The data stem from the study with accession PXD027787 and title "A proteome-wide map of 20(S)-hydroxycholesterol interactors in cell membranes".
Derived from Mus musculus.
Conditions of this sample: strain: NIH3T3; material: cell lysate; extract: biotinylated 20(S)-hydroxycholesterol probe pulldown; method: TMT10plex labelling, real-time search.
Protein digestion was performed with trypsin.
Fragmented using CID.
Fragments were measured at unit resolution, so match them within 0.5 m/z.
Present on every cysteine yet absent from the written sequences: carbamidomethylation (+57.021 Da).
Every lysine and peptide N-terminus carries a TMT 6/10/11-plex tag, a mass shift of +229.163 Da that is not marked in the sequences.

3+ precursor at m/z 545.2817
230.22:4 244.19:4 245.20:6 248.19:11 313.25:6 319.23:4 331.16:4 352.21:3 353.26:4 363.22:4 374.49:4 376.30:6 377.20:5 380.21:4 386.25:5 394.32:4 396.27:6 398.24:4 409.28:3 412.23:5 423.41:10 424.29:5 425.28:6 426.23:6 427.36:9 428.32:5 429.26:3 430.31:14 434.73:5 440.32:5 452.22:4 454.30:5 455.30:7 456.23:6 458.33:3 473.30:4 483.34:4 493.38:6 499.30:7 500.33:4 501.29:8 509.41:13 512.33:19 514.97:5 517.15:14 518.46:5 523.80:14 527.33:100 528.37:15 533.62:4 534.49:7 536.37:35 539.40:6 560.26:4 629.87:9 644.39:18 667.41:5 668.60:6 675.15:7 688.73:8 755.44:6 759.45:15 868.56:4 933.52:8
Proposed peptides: {"M(+15.99)SQYLENM(+15.99)K": 0.90}
Mods: oxidation on M1 and oxidation on M8 | Calculated monoisotopic mass: 1632.8257 Da | Mass error: -1.5 ppm | Share of listed intensity explained: 4% | Backbone bonds with an ion: 3 of 8 | Protein's organism: Mus musculus | Order not shown by the fragments: M1-Y4, E6-M8
Annotation: y1+ = 376.30 | b4+ = 755.44 | y5++ = 440.32 | b5+ = 868.56